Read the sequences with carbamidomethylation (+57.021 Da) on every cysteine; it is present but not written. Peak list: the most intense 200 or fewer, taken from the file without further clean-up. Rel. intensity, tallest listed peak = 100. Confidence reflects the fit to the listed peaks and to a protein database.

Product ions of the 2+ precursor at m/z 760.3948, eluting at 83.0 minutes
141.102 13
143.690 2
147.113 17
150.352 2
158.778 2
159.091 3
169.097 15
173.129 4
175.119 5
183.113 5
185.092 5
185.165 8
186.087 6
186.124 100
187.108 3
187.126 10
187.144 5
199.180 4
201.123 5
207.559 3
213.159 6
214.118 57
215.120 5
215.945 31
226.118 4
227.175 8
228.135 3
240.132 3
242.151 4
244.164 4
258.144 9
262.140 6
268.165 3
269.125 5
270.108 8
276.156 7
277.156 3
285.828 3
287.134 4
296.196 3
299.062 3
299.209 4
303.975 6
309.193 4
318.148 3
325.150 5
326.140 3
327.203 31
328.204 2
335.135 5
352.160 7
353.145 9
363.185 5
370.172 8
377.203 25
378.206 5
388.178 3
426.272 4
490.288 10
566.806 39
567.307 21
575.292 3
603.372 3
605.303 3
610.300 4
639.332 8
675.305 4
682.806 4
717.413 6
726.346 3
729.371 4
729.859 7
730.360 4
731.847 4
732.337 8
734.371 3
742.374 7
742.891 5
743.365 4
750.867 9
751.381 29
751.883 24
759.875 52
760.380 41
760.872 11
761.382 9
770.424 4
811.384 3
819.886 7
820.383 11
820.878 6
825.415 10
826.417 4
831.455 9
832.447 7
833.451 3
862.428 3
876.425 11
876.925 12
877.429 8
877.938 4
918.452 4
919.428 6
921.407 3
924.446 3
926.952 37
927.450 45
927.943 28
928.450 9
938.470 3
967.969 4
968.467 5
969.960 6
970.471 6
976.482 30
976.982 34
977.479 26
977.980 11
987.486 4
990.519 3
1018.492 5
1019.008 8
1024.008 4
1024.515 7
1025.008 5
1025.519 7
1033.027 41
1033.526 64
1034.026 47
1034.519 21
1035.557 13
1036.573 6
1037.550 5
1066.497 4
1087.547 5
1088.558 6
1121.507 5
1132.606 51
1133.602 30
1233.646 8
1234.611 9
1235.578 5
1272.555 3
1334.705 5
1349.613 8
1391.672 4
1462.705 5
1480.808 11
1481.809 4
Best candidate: QGTTPPIWYLTDK
P(correct): 99%
Close rivals: n/a
Modified residues: none; Calculated monoisotopic mass: 1518.7718 Da; Mass error: +2.1 ppm; Explained intensity: 19%; Bonds covered: 9 of 12; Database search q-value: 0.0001; Protein match: Double-stranded RNA-specific adenosine deaminase (ADAR, A0AAA9S255); Position in protein: 370-382; Species: Bos taurus
Marked peaks: 147.113 y1 | 262.140 y2 | 363.185 y3 | 639.332 y5 | 825.415 y6 | 1035.557 y8 | 1132.606 y9 | 566.806 y9++ | 1233.646 y10 | 1334.705 y11 | 186.087 b2 | 287.134 b3 | 388.178 b4 | 269.125 b3-H2O | 270.108 b3-NH3 | 370.172 b4-H2O | 751.381 parent-H2O++ | 770.424 internal PPIWYL | 159.091 imm. W | 567.307 y9++ isotope | 751.883 parent-H2O++ isotope | 826.417 y6 isotope | 1133.602 y9 isotope
Apparently also in the isolation window: NVLVTLYERDEDNNLLTEK/3 at m/z 760.06, with 214.118 b2 | 276.156 y2 | 327.203 b3 | 377.203 y3 | 426.272 b4 | 490.288 y4 | 603.372 y5 | 717.413 y6 | 831.455 y7

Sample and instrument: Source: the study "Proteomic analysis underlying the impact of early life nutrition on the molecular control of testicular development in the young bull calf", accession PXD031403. The material is from Bos taurus. Experimental condition: material: testes parenchyma. Enzyme used for proteolysis: trypsin. Instrument: Q Exactive, HCD.